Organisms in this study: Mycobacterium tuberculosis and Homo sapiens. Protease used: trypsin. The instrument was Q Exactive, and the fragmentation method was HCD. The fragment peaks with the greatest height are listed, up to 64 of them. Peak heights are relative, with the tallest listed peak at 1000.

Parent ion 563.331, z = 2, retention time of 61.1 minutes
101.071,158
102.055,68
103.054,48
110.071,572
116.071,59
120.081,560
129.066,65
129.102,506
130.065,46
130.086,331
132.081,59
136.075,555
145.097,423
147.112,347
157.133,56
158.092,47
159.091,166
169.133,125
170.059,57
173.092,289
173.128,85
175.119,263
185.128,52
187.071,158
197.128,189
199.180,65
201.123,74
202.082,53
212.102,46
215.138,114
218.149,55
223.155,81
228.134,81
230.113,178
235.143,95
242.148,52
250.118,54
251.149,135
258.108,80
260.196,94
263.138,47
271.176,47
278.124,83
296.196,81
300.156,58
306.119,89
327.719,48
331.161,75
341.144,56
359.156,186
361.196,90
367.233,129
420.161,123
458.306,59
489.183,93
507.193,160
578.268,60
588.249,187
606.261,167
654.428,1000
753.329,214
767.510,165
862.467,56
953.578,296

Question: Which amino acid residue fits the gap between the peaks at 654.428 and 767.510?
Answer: The interval measures 113.082 and matches leucine or isoleucine (L/I), residue mass 113.084.

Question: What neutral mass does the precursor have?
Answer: In daltons, 1124.647, from (m/z − 1.00728) × 2.

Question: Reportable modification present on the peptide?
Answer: No, none.

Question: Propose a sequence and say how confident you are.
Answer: TAGEIPVVAIR - high

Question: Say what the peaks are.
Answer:
102.055  imm. E
145.097  a2
158.092  y1-17
173.092  b2
175.119  y1
212.102  b3-18
230.113  b3
258.108  int(AGE)
271.176  y2-17
296.196  int(PVV)
300.156  int(GEI)
327.719  y6^2+
331.161  a4
341.144  b4-18
359.156  b4
367.233  int(PVVA)
458.306  y4
654.428  y6
767.510  y7
953.578  y9

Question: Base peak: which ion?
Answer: At m/z 654.428: y6, corresponding to the last 6 residues (PVVAIR), charge 1+.

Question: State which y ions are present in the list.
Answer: y1, y4, y6, y7 and y9.

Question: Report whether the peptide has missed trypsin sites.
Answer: Missed cleavages: none.

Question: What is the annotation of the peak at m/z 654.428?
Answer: The ion y6 accounts for m/z 654.428: the last 6 residues (PVVAIR), charge 1+.